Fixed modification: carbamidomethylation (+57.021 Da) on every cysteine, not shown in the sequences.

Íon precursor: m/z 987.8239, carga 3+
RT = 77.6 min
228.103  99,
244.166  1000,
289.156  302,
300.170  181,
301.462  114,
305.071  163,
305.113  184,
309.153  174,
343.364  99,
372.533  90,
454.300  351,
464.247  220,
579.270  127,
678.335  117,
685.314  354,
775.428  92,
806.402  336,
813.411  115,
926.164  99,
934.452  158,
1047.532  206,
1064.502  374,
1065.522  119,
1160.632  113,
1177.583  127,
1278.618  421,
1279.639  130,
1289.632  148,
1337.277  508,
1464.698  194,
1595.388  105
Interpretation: LWVDEGLPTESGNVWTIECGTYPIPK
Probability correct: 90%
Lower-ranked matches: none close
Precursor error: +7.8 ppm
Explained intensity: 42%
Cleavages seen: 9 of 25
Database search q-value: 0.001
Protein match: Rhodanese domain-containing protein (SMACR_07393, A0A8S8ZGU9)
Species: Sordaria macrospora
Precursor neutral mass: 2960.450 Da
Order not shown by the fragments: L1-W2, V3-L7, P8-V14, E18-C19, G20-Y22, P23-I24, P25-K26
Matched peaks: y2 = 244.166, y4 = 454.300, y7 = 775.428, y9 = 1064.502, y10 = 1177.583, y11 = 1278.618, y12 = 1464.698, b2 = 300.170, b7 = 813.411

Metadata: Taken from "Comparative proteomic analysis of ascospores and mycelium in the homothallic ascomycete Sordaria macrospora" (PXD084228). The biological material was derived from Sordaria macrospora. Sample details: genotype: wild type; medium: SWG medium. Proteins were proteolysed with trypsin. MS instrument: Q Exactive HF | fragmentation: HCD.